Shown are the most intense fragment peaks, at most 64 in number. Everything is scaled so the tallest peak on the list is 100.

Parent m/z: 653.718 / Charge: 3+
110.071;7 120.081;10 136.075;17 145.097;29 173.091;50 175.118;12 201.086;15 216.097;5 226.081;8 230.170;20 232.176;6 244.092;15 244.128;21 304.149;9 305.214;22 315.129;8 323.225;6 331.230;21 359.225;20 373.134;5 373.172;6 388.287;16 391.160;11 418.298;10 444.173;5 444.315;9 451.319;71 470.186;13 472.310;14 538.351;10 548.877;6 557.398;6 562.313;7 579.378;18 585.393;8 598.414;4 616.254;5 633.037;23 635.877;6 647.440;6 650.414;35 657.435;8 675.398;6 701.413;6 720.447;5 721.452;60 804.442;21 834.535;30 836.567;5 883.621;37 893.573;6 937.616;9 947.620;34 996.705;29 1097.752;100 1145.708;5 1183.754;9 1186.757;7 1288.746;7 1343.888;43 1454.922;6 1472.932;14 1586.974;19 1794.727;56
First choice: TAAENEFVTLK[+304.2071]K[+304.2071]
Estimated confidence: 99%
Molecular formula: C76[13C]14H149N17[15N]4O26; Theoretical neutral mass: 1958.1334 Da; Cleavages seen: 9 of 11; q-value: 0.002
Interpreted peaks:
451.319: y(1)
883.621: y(2)
996.705: y(3)
1097.752: y(4)
1343.888: y(6)
1472.932: y(7)
1586.974: y(8)
173.091: b(2)
244.128: b(3)
373.172: b(4)
616.254: b(6)
1454.922: y(7)-H2O
470.186: b(5)-NH3
145.097: a(2)
201.086: int(AE)
216.097: int(EN-CO)
226.081: int(EN-H2O)
244.092: int(EN)
315.129: int(AEN)
373.134: int(ENE)
391.160: int(NEF)
444.173: int(AENE)
647.440: int(TLK[+304.2071])
120.081: imm(F)
305.214: cleaved tag

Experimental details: Species sampled: Mus musculus. Experimental condition: strain: C57BL/6J; genotype: wild type; mixed in run: ages 6, 15, 24 and 30 months. Protein cleavage by trypsin. Instrument = Orbitrap Fusion Lumos.